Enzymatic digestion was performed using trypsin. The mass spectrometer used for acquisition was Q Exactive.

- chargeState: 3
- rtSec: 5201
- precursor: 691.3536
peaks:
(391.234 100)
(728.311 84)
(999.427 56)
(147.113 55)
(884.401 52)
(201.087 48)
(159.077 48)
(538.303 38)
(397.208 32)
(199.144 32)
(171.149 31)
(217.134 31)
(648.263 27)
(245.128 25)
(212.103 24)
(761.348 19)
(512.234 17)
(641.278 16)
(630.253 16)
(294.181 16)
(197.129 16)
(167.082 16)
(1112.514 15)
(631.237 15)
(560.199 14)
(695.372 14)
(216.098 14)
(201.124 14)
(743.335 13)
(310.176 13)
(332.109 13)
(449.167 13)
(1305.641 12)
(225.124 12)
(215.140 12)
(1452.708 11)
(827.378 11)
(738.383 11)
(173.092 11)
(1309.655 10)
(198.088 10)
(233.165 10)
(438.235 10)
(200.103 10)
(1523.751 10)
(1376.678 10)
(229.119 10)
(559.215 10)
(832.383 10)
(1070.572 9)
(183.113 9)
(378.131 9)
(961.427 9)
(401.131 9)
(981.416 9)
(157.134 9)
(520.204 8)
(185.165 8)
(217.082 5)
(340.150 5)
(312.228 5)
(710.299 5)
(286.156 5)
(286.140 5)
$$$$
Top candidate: ASAGSSLISREFQAEFPFK, 0.90
Error: +0.7 ppm | Backbone bonds with an ion: 6 of 18 | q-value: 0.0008
Ion assignments: y1 (147.11) | b2 (159.08) | int SAG-H2O (198.09) | b3-H2O (212.10) | int SAG (216.10) | y2 (294.18) | y3 (391.23) | y4 (538.30) | y6 (738.38)
Probably co-isolated: QAFDDALAELDGVSEDSYK, 3+, precursor 691.65. Ions: b2 (200.10) | y2 (310.18) | y3 (397.21) | y4 (512.23) | y5 (641.28) | b6 (648.26) | y6 (728.31) | b7 (761.35) | y7 (827.38) | b8 (832.38) | y8 (884.40) | b9 (961.43) | y9 (999.43) | y10 (1112.51)